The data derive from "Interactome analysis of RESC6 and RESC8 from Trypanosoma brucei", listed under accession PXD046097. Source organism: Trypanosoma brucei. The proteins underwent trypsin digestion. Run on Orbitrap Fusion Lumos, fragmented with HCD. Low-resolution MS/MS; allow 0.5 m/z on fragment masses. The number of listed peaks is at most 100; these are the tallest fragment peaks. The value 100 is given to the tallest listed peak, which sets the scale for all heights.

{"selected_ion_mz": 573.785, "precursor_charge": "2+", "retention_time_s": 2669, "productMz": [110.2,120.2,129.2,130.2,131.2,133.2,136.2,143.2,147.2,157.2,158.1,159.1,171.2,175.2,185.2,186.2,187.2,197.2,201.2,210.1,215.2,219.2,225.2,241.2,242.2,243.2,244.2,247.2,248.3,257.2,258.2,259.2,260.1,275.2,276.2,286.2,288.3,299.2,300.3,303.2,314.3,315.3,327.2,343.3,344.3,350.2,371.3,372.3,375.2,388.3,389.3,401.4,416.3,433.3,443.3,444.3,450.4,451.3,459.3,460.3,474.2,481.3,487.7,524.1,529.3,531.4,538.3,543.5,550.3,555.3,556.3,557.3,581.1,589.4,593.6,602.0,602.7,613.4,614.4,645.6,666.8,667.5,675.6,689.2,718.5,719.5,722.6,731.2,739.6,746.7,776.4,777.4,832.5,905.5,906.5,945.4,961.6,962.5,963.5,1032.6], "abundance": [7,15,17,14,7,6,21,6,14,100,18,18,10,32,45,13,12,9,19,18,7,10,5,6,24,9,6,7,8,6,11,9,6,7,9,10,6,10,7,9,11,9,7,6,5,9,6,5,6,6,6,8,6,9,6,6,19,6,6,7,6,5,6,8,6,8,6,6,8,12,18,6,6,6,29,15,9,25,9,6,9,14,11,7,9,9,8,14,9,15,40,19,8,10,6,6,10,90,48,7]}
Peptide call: ALGEYYFQR
Certainty: 99%
Modifications: none
Formula: C54H75N13O15
Monoisotopic mass: 1145.5506 Da
Intensity explained: 44%
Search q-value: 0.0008
Protein match: Uncharacterized protein (Tb03.30P12.300, Q57ZE2)
Residues: 27-35
Organism: Trypanosoma brucei
Observed mass: 1145.555 Da
Order not shown by the fragments: none
Assignments: y1 at 175.2, y2 at 303.2, y3 at 450.4, y4 at 613.4, y5 at 776.4, y6 at 905.5, y7 at 962.5, y8++ at 538.3, b2 at 185.2, b3 at 242.2, b4 at 371.3, y2-NH3 at 286.2, y3-NH3 at 433.3, y7-NH3 at 945.4, a2 at 157.2, a4 at 343.3, F immonium at 120.2, Y immonium at 136.2, y3 isotope at 451.3, y4 isotope at 614.4, y5 isotope at 777.4, y6 isotope at 906.5, y7 isotope at 963.5